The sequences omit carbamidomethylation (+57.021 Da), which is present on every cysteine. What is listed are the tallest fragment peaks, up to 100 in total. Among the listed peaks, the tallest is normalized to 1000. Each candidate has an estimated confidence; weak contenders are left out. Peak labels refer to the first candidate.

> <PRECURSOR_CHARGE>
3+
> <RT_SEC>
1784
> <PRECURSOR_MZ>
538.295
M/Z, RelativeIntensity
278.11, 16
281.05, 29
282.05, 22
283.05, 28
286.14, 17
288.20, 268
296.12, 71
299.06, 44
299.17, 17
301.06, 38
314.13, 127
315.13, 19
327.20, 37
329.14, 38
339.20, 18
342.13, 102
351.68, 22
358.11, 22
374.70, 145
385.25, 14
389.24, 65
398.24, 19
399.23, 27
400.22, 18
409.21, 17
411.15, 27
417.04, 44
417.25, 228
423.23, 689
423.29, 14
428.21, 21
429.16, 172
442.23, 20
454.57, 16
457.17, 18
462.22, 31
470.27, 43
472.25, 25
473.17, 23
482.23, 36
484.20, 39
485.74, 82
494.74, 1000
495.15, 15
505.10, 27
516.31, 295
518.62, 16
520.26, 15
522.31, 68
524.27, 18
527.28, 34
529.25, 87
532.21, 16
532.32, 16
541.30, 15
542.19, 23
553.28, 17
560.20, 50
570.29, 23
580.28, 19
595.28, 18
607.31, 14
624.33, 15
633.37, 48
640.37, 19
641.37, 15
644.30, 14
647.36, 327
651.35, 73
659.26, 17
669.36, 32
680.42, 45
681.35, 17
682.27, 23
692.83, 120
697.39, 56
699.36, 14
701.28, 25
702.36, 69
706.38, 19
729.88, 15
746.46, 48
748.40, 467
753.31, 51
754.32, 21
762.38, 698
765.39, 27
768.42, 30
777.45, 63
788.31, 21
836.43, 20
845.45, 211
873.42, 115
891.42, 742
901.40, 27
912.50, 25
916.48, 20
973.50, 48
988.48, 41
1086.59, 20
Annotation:
  522.31 y4
  651.35 y5 +E
  748.40 y6 +P
  374.70 y6 2+
  845.45 y7 +P
  423.23 y7 2+
  916.48 y8 +A
  973.50 y9 +G
  1086.59 y10 +L
  327.20 b3 +VVQ
  398.24 b4 +A
  527.28 b5 +E
  640.37 b6 +L
  697.39 b7 +G
  768.42 b8 +A
  699.36 y13-NH3 2+
  296.12 PES-H2O internal
  299.17 VQA internal
  314.13 PES internal
  329.14 QAE internal
  339.20 LGAP internal
  428.21 VQAE internal
  442.23 QAEL internal
Ranking:
1) VVQAELGAPPESLFR, probability 0.98
PTMs: none | Chemical formula: C73H117N19O22 | Theoretical neutral mass: 1611.8621 Da | Intensity explained: 28% | Bond coverage: 9 of 14 | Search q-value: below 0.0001 | Protein match: ABC1 domain protein (MXAN_0725, Q1DED0) | Location: 107-121 | Organism: Myxococcus xanthus | Neutral mass: 1611.863 Da

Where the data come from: Sample from Myxococcus xanthus DK 1622. Experimental condition: strain: DK1622 background; material: cells. For digestion, trypsin was used. Acquisition details: instrument Orbitrap Exploris 480, fragmentation HCD.